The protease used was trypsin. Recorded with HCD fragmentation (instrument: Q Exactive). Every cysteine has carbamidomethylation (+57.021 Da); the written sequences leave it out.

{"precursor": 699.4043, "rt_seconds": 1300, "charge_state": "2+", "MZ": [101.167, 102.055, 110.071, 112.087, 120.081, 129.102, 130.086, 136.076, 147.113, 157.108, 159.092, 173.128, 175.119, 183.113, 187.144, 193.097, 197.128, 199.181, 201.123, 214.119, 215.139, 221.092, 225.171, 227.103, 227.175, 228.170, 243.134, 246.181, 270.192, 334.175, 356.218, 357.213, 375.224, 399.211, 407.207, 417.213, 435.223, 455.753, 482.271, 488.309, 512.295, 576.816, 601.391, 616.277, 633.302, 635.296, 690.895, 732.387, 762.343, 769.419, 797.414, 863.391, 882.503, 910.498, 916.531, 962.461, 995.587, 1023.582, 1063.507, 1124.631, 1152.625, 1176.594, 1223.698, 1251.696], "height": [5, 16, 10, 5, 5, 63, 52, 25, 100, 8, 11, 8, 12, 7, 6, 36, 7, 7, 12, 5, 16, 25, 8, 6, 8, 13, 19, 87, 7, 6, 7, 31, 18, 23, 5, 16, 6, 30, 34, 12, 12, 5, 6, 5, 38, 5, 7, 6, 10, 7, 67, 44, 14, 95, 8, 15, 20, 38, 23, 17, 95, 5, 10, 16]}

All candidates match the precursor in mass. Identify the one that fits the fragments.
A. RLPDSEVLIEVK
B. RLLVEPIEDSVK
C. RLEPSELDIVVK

Choose A, RLPDSEVLIEVK. The b and y ion matches total 17 for A, 6 for B and 6 for C.

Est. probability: 0.99
Marked peaks: 147.11 y1, 246.18 y2, 375.22 y3, 488.31 y4, 601.39 y5, 916.53 y8, 270.19 b2, 482.27 b4, 797.41 b7, 399.21 b7²⁺, 910.50 b8, 455.75 b8²⁺, 1023.58 b9, 512.30 b9²⁺, 1152.63 b10, 576.82 b10²⁺, 1251.70 b11, 129.10 y1-H2O, 130.09 y1-NH3, 228.17 y2-H2O, 357.21 y3-H2O, 1223.70 y11-H2O, 769.42 a7, 882.50 a8, 995.59 a9, 1124.63 a10, 690.90 precursor-NH3²⁺, 199.18 int. LI-CO, 215.14 int. IE-CO, 227.18 int. LI, 243.13 int. IE, 356.22 int. LIE, 102.06 immonium E, 112.09 immonium R-NH3
Looks chimeric with: GYITVTEPEMTR (2+, m/z 698.84): 175.12 y1, 221.09 b2, 334.18 b3, 407.21 y3, 435.22 b4, 633.30 y5, 762.34 y6, 863.39 y7, 962.46 y8, 1063.51 y9, 1176.59 y10